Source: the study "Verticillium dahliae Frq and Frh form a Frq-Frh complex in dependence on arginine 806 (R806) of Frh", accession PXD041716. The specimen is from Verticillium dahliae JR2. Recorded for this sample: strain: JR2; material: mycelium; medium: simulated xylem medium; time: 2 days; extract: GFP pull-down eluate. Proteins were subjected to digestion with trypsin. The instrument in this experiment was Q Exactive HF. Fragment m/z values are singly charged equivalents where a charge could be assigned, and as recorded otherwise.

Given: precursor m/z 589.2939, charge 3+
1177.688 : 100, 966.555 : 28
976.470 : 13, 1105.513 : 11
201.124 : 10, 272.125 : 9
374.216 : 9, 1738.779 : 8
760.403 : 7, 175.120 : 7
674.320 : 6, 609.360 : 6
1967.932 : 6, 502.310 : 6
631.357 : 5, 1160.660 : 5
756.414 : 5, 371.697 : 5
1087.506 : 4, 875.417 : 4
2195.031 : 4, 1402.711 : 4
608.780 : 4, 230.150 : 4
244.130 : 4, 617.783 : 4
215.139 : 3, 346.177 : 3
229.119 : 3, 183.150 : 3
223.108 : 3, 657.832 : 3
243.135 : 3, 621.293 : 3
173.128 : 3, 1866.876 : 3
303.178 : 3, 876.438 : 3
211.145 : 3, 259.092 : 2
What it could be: {"YSLAQDGASLHTLYAR": "50%", "ISKLVSM[Oxidation]DGDVDVSQR selected as M+1": "5%"}
More than one sequence is compatible with the scan.
Identified fragments for the first candidate:
175.120,y1+
223.108,a2+
303.178,y5-H2O++
346.177,b3-H2O+
371.697,y6-H2O++
657.832,y12-NH3++
760.403,y6+
1402.711,y13+